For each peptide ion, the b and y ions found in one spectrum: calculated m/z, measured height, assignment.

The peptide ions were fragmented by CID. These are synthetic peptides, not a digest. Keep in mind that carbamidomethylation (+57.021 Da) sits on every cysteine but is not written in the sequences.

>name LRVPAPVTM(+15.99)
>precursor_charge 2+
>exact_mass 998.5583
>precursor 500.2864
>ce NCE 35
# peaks
166.053   20.0 = y1
267.101   65.0 = y2
270.192   7.0 = b2
366.169   2.0 = y3
367.240   1.0 = b7(2+)
369.261   27.0 = b3
417.763   8.0 = b8(2+)
463.222   71.0 = y4
466.314   2.0 = b4
534.259   2.0 = y5
537.351   81.0 = b5
631.312   25.0 = y6
634.404   2.0 = b6
730.380   8.0 = y7
733.472   100.0 = b7
834.520   47.0 = b8
//

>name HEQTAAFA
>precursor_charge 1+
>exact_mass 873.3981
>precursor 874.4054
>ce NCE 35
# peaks
267.109   2.0 = b2
395.167   2.0 = b3
496.215   5.0 = b4
567.252   20.0 = b5
608.304   7.0 = y6
638.289   55.0 = b6
785.358   100.0 = b7
//

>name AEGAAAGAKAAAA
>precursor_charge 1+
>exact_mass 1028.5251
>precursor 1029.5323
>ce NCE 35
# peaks
400.183   2.0 = b5
431.261   9.0 = y5
471.220   5.0 = b6
502.298   3.0 = y6
528.241   7.0 = b7
559.320   10.0 = y7
599.278   25.0 = b8
630.357   7.0 = y8
701.394   6.0 = y9
727.373   19.0 = b9
772.431   1.0 = y10
798.410   73.0 = b10
829.453   23.0 = y11
869.448   92.0 = b11
940.485   100.0 = b12
958.495   3.0 = y12
//

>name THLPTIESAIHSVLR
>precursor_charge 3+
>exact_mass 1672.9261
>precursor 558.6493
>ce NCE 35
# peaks
239.114   21.0 = b2
288.203   3.0 = y2
306.185   3.0 = y5(2+)
352.198   29.0 = b3
362.727   2.0 = y6(2+)
387.271   2.0 = y3
441.761   5.0 = y8(2+)
474.303   9.0 = y4
475.751   2.0 = b9(2+)
506.283   2.0 = y9(2+)
532.293   4.0 = b10(2+)
550.298   3.0 = b5
562.825   2.0 = y10(2+)
600.822   4.0 = b11(2+)
611.362   12.0 = y5
613.349   2.0 = y11(2+)
644.338   1.0 = b12(2+)
661.875   100.0 = y12(2+)
663.382   16.0 = b6
718.417   73.0 = y13(2+)
724.446   5.0 = y6
750.414   2.0 = b14(2+)
792.425   2.0 = b7
795.484   2.0 = y7
882.516   4.0 = y8
950.494   2.0 = b9
1011.558   3.0 = y9
1063.578   2.0 = b10
//

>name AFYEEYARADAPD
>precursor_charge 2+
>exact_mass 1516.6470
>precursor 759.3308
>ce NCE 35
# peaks
231.098   22.0 = y2
302.135   9.0 = y3
382.176   2.0 = b3
417.162   2.0 = y4
439.704   5.0 = y8(2+)
488.199   6.0 = y5
504.225   3.0 = y9(2+)
511.219   10.0 = b4
515.735   1.0 = b8(2+)
608.767   4.0 = b10(2+)
640.261   4.0 = b5
644.300   18.0 = y6
650.278   5.0 = y11(2+)
692.812   7.0 = b12(2+)
715.337   16.0 = y7
723.812   23.0 = y12(2+)
803.325   3.0 = b6
874.362   8.0 = b7
878.400   2.0 = y8
1007.443   2.0 = y9
1030.463   11.0 = b8
1101.500   8.0 = b9
1136.485   2.0 = y10
1216.527   22.0 = b10
1287.564   100.0 = b11
//

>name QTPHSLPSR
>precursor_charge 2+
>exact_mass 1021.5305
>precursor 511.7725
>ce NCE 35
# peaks
359.204   42.8 = y3
397.219   100.0 = y7(2+)
447.743   14.3 = y8(2+)
559.320   28.6 = y5
793.432   71.4 = y7
//

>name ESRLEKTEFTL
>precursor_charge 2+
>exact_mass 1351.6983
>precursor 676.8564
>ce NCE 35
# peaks
233.150   7.7 = y2
372.206   1.3 = b6(2+)
373.183   9.0 = b3
380.218   5.1 = y3
422.730   5.1 = b7(2+)
486.267   12.8 = b4
487.251   14.1 = b8(2+)
490.769   2.6 = y8(2+)
509.261   3.8 = y4
560.785   15.4 = b9(2+)
568.819   3.8 = y9(2+)
610.308   2.6 = y5
611.309   41.0 = b10(2+)
612.335   100.0 = y10(2+)
615.310   48.7 = b5
738.403   10.3 = y6
743.405   34.6 = b6
844.452   15.4 = b7
867.446   2.6 = y7
973.495   33.3 = b8
980.530   5.1 = y8
1120.563   15.4 = b9
//

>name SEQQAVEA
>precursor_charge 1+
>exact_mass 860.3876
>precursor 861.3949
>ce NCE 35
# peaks
345.140   3.0 = b3
473.199   5.0 = b4
517.262   4.0 = y5
544.236   24.0 = b5
643.305   100.0 = b6
645.320   9.0 = y6
772.347   78.0 = b7
//

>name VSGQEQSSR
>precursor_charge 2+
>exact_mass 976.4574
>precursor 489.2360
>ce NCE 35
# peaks
175.119   6.0 = y1
187.108   24.0 = b2
244.129   3.0 = b3
262.151   14.0 = y2
349.183   31.0 = y3
367.675   7.0 = y6(2+)
372.188   16.0 = b4
396.186   28.0 = y7(2+)
439.702   71.0 = y8(2+)
477.242   32.0 = y4
501.230   6.0 = b5
606.284   60.0 = y5
629.289   9.0 = b6
716.321   3.0 = b7
734.343   11.0 = y6
791.364   100.0 = y7
803.353   3.0 = b8
878.396   30.0 = y8
//

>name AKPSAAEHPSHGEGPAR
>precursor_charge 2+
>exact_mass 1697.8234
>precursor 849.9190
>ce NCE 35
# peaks
400.230   8.0 = y4
586.294   5.0 = y6
587.273   2.0 = y11(2+)
622.792   1.0 = y12(2+)
655.341   4.0 = b7
658.311   2.0 = y13(2+)
723.353   3.0 = y7
750.353   100.0 = y15(2+)
792.400   17.0 = b8
810.385   3.0 = y8
814.400   3.0 = y16(2+)
889.453   2.0 = b9
907.438   41.0 = y9
976.485   1.0 = b10
1044.497   19.0 = y10
1113.544   3.0 = b11
1173.540   5.0 = y11
1244.577   5.0 = y12
1299.608   6.0 = b13
1315.614   1.0 = y13
1402.646   1.0 = y14
1499.699   2.0 = y15
//

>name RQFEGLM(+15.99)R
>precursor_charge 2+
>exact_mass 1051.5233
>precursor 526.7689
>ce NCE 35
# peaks
175.119   16.7 = y1
285.167   8.3 = b2
384.689   2.1 = y6(2+)
432.235   8.3 = b3
435.238   25.0 = y3
439.713   8.3 = b7(2+)
448.718   4.2 = y7(2+)
492.260   68.8 = y4
561.278   100.0 = b4
618.299   8.3 = b5
621.302   4.2 = y5
731.383   50.0 = b6
768.371   12.5 = y6
878.419   37.5 = b7
896.429   29.2 = y7
//

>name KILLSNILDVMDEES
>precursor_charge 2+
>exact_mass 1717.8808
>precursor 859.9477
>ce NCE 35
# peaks
355.270   5.0 = b3
364.135   2.0 = y3
468.354   11.0 = b4
479.162   9.0 = y4
505.816   4.0 = b9(2+)
555.386   9.0 = b5
610.202   35.0 = y5
620.870   1.0 = b11(2+)
669.429   7.0 = b6
678.384   8.0 = b12(2+)
709.271   13.0 = y6
742.905   20.0 = b13(2+)
782.513   39.0 = b7
807.426   66.0 = b14(2+)
824.298   24.0 = y7
895.598   56.0 = b8
937.382   23.0 = y8
1010.624   33.0 = b9
1050.466   6.0 = y9
1109.693   100.0 = b10
1164.509   4.0 = y10
1240.733   56.0 = b11
1251.541   13.0 = y11
1355.760   17.0 = b12
1364.625   11.0 = y12
1477.709   3.0 = y13
1484.803   21.0 = b13
//

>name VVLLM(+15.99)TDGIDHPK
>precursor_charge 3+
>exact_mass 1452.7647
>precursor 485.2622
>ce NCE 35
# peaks
199.144   8.0 = b2
312.228   1.0 = b3
515.237   3.0 = y9(2+)
571.779   5.0 = y10(2+)
572.348   4.0 = b5
628.321   100.0 = y11(2+)
677.855   7.0 = y12(2+)
//